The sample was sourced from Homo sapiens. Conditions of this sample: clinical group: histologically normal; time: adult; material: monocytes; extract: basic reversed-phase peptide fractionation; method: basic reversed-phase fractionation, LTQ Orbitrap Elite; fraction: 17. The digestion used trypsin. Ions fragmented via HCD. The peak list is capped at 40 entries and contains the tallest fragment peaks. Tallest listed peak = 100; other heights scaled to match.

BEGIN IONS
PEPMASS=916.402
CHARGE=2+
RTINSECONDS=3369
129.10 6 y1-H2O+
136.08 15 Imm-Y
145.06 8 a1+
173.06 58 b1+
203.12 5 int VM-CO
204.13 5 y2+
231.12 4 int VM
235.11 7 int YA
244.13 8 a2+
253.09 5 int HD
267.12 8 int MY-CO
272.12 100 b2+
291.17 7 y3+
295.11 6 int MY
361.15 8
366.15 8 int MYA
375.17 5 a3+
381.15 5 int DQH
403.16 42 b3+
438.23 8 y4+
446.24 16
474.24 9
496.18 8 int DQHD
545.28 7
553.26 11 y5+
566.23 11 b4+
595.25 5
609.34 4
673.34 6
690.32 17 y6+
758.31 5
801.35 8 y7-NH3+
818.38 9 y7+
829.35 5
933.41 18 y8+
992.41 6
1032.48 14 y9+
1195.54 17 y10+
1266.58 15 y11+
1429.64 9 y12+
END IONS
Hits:
1. (+43.01)-EVMYAYVDQHDFSGK (very strong, 99%)
Modified residues: carbamylation on the N-terminus | Formula: C81H114N20O27S | Calculated mass: 1830.7883 Da | Intensity explained: 86% | From protein: Brefeldin A-inhibited guanine nucleotide-exchange protein 1 (ARFGEF1, Q9Y6D6) | Measured neutral mass: 1830.789 Da | Residues whose order the peaks leave open: G14-K15